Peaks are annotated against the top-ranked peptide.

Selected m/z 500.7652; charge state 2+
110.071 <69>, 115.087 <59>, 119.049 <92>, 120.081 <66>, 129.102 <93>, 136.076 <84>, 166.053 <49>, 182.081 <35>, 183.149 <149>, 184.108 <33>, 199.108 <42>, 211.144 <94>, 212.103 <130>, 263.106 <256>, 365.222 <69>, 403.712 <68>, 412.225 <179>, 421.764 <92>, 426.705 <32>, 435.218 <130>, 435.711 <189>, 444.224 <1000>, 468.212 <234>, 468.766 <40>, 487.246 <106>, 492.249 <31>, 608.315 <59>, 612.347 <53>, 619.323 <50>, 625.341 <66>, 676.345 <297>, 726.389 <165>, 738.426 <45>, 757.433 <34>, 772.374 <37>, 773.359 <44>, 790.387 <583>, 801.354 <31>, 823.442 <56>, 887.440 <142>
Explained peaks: 166.05 y1 | 183.15 a2 | 184.11 PN-28 internal | 199.11 y2-64 | 211.14 b2 | 212.10 PN internal | 263.11 y2 | 412.23 y8-64^2+ | 435.22 y8-18^2+ | 435.71 y8-17^2+ | 444.22 y8^2+ | 468.77 prec-64^2+ | 492.25 prec-17^2+ | 612.35 y6-64 | 619.32 y5 | 625.34 PNGTRV internal | 676.35 y6 | 726.39 y7-64 | 738.43 b7 | 772.37 y7-18 | 773.36 y7-17 | 790.39 y7 | 823.44 y8-64 | 887.44 y8
Candidates, best first:
- LPNGTRVPM[Oxidation] | 0.99
Mods: oxidation on M9
Theoretical neutral mass: 999.5172 Da
Precursor error: -1.3 ppm
Backbone bonds with an ion: 6 of 8
Precursor neutral mass: 999.516 Da
Stretches of unproven order: T5-V7

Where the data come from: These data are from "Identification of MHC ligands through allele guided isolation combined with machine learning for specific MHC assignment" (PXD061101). Taxonomy: Homo sapiens. The study tests how the acetonitrile concentration used to elute MHC class I ligands from C18 cartridges changes which ligands are recovered, including modified peptides and allele-specific ligands. Immunoprecipitated MHC eluates from one cell line lysate were split and eluted with 5%, 20%, 35%, 50% acetonitrile or a sequential mix. The data also support a new MHC class I ligand prediction algorithm. The spectra come from peptides that were not subjected to protease digestion. For these measurements the instrument was Q Exactive and fragmentation was done by HCD.